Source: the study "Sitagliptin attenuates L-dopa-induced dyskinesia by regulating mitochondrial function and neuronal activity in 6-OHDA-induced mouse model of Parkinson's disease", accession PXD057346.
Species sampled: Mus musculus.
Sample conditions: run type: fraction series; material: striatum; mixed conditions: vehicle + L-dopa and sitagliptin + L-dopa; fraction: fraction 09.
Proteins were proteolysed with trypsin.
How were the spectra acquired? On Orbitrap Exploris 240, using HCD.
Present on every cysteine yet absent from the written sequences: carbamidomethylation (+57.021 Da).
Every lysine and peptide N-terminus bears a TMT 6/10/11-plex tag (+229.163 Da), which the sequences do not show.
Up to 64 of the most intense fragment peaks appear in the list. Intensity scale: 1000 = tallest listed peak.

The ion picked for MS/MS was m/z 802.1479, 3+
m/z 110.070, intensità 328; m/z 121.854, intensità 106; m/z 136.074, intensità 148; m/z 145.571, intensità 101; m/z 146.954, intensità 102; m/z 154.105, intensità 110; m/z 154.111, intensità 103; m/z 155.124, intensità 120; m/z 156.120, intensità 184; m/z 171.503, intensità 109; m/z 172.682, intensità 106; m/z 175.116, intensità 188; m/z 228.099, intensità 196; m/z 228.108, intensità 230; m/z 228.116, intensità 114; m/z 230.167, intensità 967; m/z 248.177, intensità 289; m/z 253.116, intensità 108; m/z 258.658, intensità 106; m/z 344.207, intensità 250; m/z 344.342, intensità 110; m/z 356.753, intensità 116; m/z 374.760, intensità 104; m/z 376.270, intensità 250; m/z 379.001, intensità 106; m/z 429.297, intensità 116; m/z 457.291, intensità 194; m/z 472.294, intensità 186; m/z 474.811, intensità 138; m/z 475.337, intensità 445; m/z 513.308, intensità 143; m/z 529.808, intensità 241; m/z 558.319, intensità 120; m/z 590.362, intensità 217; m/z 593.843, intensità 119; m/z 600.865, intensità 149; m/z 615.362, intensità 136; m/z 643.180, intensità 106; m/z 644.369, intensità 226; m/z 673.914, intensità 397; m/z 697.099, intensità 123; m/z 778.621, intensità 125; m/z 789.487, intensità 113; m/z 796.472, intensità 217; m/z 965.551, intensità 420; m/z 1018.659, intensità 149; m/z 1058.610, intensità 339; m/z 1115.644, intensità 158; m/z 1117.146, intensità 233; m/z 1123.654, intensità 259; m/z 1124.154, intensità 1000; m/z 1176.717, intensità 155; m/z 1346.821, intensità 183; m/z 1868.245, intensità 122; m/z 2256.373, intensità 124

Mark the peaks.
intact tag at 230.167, b1 at 344.207, y1 at 376.270, a2 at 429.297, b2 at 457.291, b4(2+) at 472.294, y2 at 475.337, b5(2+) at 529.808, b6(2+) at 558.319, y3 at 590.362, y9(2+) at 673.914, precursor-NH3(3+) at 796.472, b12(2+) at 965.551, y5 at 1018.659, b5 at 1058.610, y7 at 1176.717, y9 at 1346.821

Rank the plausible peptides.
NLKEDGISAAKDVK, 0.99